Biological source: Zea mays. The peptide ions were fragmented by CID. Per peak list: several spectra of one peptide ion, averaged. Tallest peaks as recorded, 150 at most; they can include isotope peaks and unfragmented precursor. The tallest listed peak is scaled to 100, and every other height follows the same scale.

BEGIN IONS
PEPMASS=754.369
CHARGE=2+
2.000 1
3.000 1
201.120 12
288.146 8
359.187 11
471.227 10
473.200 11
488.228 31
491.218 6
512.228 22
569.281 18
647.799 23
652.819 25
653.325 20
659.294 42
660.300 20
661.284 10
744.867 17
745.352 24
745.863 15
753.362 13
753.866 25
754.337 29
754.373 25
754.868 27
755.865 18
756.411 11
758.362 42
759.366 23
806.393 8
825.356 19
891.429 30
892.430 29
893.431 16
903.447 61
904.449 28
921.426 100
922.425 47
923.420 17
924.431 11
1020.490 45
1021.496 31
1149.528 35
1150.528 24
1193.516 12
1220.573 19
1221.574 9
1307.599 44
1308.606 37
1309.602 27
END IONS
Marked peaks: b2 (201.120) | b4 (359.187) | b5 (488.228) | y4 (512.228) | b6-H2O (569.281) | y5 (659.294) | y5 M+1 (660.300) | p-H2O++ (745.352) | p-H2O++ M+1 (745.863) | y6 (758.362) | y6 M+1 (759.366) | y7 (921.426) | y7 M+1 (922.425) | y7 M+2 (923.420) | y7 M+3 (924.431) | y8 (1020.490) | y8 M+1 (1021.496) | y9 (1149.528) | y9 M+1 (1150.528) | y10 (1220.573) | y10 M+1 (1221.574) | y11 (1307.599) | y11 M+1 (1308.606) | y11 M+2 (1309.602)
Peptide: TVSAEVYVFDYSK (secure)
Elemental formula: C70H102N14O23
Calculated monoisotopic mass: 1506.7242 Da
Share of listed intensity explained: 59%